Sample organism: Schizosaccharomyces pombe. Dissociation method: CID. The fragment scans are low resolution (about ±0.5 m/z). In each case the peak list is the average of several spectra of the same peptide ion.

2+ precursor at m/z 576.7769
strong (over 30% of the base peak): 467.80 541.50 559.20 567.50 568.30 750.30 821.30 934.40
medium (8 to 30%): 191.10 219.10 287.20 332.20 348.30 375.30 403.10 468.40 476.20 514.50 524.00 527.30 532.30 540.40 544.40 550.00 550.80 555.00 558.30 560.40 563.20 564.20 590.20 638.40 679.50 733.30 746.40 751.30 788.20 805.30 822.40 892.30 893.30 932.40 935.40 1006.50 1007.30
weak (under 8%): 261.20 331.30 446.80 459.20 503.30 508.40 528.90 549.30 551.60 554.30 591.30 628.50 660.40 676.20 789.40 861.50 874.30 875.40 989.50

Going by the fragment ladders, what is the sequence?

The neutral mass calculated from the precursor m/z 576.7769 and charge 2+ is 1151.539 Da.

y series read C-terminus first; origin at water plus a proton (19.018):
y2 261.20: +242.18 = a gap that may be E + L/I, or K/Q + N (this step gives no order)
y4 476.20: +215.00 = a gap that may be K/Q + S, or N + T (this step gives no order)
y5 590.20: +114.00 = N
y? 750.30: +160.10 = a gap that may be C + G (this step gives no order)
y? 821.30: +71.00 = A
y? 934.40: +113.10 = L/I
Beyond the last y ion, up to the whole peptide (MH+): 218.15 = a gap that may be A + F, or A + M(+15.99), or C + D, or M + S (this step gives no order)

The b-ion series, read from the N-terminus, with a start of 1.007 (one proton):
b2 219.10: +218.09 = a gap that may be A + F, or A + M(+15.99), or C + D, or M + S (this step gives no order)
b3 332.20: +113.10 = L/I
b4 403.10: +70.90 = A
b? 563.20: +160.10 = a gap that may be C + G (this step gives no order)
b? 805.30: +242.10 = a gap that may be E + L/I, or K/Q + N (this step gives no order)
b? 892.30: +87.00 = S
b? 1006.50: +114.20 = N
MH+ minus water minus the last b ion: 128.04 = K/Q

From b 805.30, y 476.20 and the neutral mass: 127.95 = K/Q

Together the steps give <gap 218.09>LA<gap 160.10>N(K/Q)SN(K/Q), with each open stretch written as its mass. Each L may be isoleucine.

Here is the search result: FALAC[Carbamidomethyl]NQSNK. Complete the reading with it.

The gap of 218.09 is FA, calculated 218.106.
The gap of 160.10 is C[Carbamidomethyl], calculated 160.031.
The whole peptide comes to 1151.539 Da, against 1151.539 measured.

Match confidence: confident
Explained peaks:
- 191.10: a(2)
- 219.10: b(2)
- 261.20: y(2)
- 332.20: b(3)
- 403.10: b(4)
- 459.20: y(4)-NH3
- 467.80: y(8)++
- 476.20: y(4)
- 503.30: y(9)++
- 563.20: b(5)
- 567.50: p-H2O++
- 590.20: y(5)
- 591.30: y(5) 13C
- 750.30: y(6)
- 751.30: y(6) 13C
- 788.20: b(7)-NH3
- 805.30: b(7)
- 821.30: y(7)
- 822.40: y(7) 13C
- 874.30: b(8)-H2O
- 875.40: b(8)-NH3
- 892.30: b(8)
- 893.30: b(8) 13C
- 934.40: y(8)
- 935.40: y(8) 13C
- 989.50: b(9)-NH3
- 1006.50: b(9)